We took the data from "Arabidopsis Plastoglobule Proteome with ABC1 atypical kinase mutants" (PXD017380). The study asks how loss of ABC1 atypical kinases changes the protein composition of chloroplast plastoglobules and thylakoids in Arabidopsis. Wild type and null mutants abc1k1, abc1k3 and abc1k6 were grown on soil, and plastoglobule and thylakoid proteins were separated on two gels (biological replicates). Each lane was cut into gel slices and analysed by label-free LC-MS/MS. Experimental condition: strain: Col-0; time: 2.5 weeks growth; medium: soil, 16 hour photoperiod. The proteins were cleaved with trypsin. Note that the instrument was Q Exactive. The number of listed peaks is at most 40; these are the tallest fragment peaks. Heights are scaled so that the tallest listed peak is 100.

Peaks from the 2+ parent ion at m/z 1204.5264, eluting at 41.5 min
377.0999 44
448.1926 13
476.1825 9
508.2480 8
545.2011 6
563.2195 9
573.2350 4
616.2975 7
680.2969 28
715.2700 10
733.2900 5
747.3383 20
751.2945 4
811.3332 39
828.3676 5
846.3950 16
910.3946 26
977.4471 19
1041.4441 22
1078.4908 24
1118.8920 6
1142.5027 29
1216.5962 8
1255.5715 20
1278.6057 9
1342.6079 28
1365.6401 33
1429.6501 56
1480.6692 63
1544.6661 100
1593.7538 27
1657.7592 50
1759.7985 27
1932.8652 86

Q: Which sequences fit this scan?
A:
1. C(cam)SDVSTTIDSSLTMVMGDDM(ox)VK - 0.98

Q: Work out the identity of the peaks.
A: 508.2480 -> y4, 680.2969 -> y6, 811.3332 -> y7, 910.3946 -> y8, 1041.4441 -> y9, 1142.5027 -> y10, 1255.5715 -> y11, 1342.6079 -> y12, 1429.6501 -> y13, 1544.6661 -> y14, 1657.7592 -> y15, 751.2945 -> b7, 616.2975 -> y6-CH4SO, 747.3383 -> y7-CH4SO, 977.4471 -> y9-CH4SO, 1078.4908 -> y10-CH4SO, 1278.6057 -> y12-CH4SO, 1365.6401 -> y13-CH4SO, 1480.6692 -> y14-CH4SO, 1593.7538 -> y15-CH4SO, 733.2900 -> b7-H2O

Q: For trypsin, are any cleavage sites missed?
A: There are none.

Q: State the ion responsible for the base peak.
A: That's y14 at m/z 1544.6661, in other words the last 14 residues (DSSLTMVMGDDMVK), charge 1+.